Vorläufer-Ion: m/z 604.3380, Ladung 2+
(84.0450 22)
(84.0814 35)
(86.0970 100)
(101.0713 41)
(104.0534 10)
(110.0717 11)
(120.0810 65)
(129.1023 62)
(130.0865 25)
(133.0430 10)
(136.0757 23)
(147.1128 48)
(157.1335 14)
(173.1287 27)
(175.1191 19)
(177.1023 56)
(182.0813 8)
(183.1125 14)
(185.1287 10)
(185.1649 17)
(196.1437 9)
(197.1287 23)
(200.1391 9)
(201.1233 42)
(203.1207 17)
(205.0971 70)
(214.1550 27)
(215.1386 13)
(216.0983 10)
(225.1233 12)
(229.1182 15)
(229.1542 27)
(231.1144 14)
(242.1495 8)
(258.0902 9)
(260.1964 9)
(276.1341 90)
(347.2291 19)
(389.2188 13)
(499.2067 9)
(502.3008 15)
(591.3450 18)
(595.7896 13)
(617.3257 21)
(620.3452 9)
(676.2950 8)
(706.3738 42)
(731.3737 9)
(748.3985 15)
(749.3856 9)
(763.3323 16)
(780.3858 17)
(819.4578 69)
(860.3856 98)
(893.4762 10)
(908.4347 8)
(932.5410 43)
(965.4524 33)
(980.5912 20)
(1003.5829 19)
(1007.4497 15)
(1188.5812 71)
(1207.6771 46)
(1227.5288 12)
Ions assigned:
- 147.1128: y1 +K
- 591.3450: y5
- 706.3738: y6 +D
- 819.4578: y7 +L
- 932.5410: y8 +L
- 1003.5829: y9 +A
- 205.0971: b2 +GF
- 276.1341: b3 +A
- 389.2188: b4 +L
- 502.3008: b5 +L
- 617.3257: b6 +D
- 129.1023: y1-H2O
- 130.0865: y1-NH3
- 177.1023: a2
- 157.1335: internal-AL-CO
- 185.1287: internal-AL
- 201.1233: internal-LD-CO
- 216.0983: internal-TN
- 229.1182: internal-LD
- 84.0814: imm K-NH3
- 86.0970: imm L/I
- 120.0810: imm F
Proposed peptide: GFALLDTNTKK
Confidence: 0.99
Modified residues: none; Elemental formula: C54H90N14O17; Share of listed intensity explained: 52%; Bond coverage: 6 of 10; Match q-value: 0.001; Protein: Lethal giant larvae homologue 2 domain-containing protein (NEMVEDRAFT_v1g85009, A7RKR7); Position in protein: 608-618; Observed mass: 1206.661 Da; Residues whose order the peaks leave open: G1-F2, T7-K10

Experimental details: Sample origin: Nematostella vectensis. Proteolysis: trypsin. Data acquired on Q Exactive. Peaks come from MaxQuant's processed lists, in which most multiply charged fragments are given as 1+.